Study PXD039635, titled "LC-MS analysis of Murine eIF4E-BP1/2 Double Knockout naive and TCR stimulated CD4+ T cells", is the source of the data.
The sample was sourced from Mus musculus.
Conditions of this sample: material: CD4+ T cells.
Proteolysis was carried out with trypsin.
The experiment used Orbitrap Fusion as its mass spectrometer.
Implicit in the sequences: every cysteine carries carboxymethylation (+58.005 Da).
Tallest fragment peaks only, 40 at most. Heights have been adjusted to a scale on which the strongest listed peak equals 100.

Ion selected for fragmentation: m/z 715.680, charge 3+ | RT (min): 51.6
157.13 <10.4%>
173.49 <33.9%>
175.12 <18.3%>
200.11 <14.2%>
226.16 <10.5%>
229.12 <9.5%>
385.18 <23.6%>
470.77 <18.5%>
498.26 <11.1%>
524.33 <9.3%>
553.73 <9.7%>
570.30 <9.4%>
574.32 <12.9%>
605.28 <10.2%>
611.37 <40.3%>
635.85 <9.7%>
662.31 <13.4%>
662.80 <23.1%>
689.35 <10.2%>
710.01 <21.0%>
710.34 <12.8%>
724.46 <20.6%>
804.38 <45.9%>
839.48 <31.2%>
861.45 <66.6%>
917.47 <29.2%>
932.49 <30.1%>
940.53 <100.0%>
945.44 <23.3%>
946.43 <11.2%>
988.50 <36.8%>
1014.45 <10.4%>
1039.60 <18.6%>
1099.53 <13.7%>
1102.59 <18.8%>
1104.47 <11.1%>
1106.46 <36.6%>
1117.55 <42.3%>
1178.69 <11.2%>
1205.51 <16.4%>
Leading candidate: KPTDGASSSNCVTDISHLVR, 99%
Chemical formula: C87H145N27O34S; Theoretical neutral mass: 2144.0168 Da; Explained intensity: 43%; Cleavages seen: 10 of 19; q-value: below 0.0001; From protein: Nuclear autoantigenic sperm protein (Nasp, Q99MD9); Protein positions: 684-703; Protein's organism: Mus musculus
Marked peaks: 175.12 [y1] | 524.33 [y4] | 611.37 [y5] | 724.46 [y6] | 839.48 [y7] | 940.53 [y8] | 470.77 [y8++] | 1039.60 [y9] | 226.16 [b2] | 570.30 [b6] | 945.44 [b10] | 1106.46 [b11] | 553.73 [b11++] | 1205.51 [b12] | 710.01 [prec-NH3+++] | 229.12 [internal-DI]